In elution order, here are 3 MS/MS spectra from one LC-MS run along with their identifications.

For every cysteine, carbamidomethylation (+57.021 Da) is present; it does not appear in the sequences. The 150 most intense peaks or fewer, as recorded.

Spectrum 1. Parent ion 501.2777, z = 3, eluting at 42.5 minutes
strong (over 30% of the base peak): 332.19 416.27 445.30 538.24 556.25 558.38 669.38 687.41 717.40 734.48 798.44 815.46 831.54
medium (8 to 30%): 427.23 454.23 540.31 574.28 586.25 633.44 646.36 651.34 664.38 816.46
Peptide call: ELTETLQEIIGAGK (probable, 90%)
Peak identities: y4 = 332.19 | y7 = 687.41 | y8 = 815.46 | b5-H2O = 556.25 | y8-NH3 = 798.44 | y7-H2O = 669.38 | b5 = 574.28 | y8 13C = 816.46

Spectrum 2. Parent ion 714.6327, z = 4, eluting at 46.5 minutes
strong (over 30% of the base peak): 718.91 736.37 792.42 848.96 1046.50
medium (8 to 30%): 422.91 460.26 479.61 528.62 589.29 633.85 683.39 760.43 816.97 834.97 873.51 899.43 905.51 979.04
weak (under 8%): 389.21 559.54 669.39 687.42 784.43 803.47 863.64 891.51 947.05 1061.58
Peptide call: LAEIKHSRLAM[Oxidation]VAM[Oxidation]LIFYFEAGQGK (probable, 90%)
Peak identities: b14++ = 792.42 | b15++ = 848.96 | y9 = 1046.50 | b13++ = 718.91 | y7 = 736.37 | y8 = 899.43 | b16++ = 905.51 | b12++ = 683.39 | y6 = 589.29 | b14+++ = 528.62 | b17++ = 979.04 | y5 = 460.26 | b11++ = 633.85 | b13+++ = 479.61 | b11+++ = 422.91 | y4 = 389.21

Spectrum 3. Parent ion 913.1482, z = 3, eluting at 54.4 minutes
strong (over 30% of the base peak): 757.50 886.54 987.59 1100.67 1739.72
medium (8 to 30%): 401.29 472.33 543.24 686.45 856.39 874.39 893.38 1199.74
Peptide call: LAESSDTSTPEGLSYVLTEATLALLR (probable, 90%)
Peak identities: y9 = 987.59 | y10 = 1100.67 | y8 = 886.54 | y7 = 757.50 | b9-H2O = 874.39 | y4 = 472.33 | y11 = 1199.74 | y3 = 401.29 | y6 = 686.45

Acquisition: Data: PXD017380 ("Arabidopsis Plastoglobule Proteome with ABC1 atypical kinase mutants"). Organism of origin: Arabidopsis thaliana. Recorded for this sample: strain: Col-0; time: 2.5 weeks growth; medium: soil, 16 hour photoperiod. The proteins underwent trypsin digestion. The instrument in this experiment was Q Exactive.